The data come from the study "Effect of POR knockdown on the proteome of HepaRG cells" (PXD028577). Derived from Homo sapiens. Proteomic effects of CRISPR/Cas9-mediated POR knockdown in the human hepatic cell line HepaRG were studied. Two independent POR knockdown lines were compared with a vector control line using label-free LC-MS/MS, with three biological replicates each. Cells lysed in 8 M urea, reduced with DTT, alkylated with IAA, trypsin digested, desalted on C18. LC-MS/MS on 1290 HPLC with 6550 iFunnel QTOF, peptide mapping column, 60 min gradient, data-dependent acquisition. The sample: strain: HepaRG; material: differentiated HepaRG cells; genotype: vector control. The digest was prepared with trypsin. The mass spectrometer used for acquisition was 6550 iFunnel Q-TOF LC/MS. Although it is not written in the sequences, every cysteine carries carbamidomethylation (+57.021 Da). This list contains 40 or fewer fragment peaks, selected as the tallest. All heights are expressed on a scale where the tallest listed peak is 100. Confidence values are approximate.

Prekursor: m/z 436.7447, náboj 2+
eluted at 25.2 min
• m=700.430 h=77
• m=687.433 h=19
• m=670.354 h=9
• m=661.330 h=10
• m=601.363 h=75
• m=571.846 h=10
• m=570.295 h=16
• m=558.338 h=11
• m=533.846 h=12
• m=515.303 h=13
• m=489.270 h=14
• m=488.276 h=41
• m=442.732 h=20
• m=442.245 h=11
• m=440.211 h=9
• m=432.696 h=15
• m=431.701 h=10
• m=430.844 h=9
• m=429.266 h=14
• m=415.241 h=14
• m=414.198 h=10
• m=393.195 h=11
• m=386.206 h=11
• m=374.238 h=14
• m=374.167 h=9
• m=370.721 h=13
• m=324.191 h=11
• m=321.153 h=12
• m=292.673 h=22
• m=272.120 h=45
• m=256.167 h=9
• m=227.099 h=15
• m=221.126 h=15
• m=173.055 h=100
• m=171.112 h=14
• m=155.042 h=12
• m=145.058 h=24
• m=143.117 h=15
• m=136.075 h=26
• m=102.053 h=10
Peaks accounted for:
374.238  y4
488.276  y5
601.363  y6
700.430  y7
173.055  b1
272.120  b2
292.673  y6-NH3++
145.058  a1
143.117  int GL-CO
171.112  int GL
102.053  imm(E)
Likeliest peptide: [+43.0058]-EVLNGLGK
Confidence in the match: fairly high, 90%
Competing matches: none close
Theoretical neutral mass: 871.4763 Da | Precursor error: -1.7 ppm | Bonds covered: 4 of 7 | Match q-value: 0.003 | Source protein: Amine oxidase [flavin-containing] A (MAOA, P21397) | Measured neutral mass: 871.475 Da | Order not shown by the fragments: G5-K8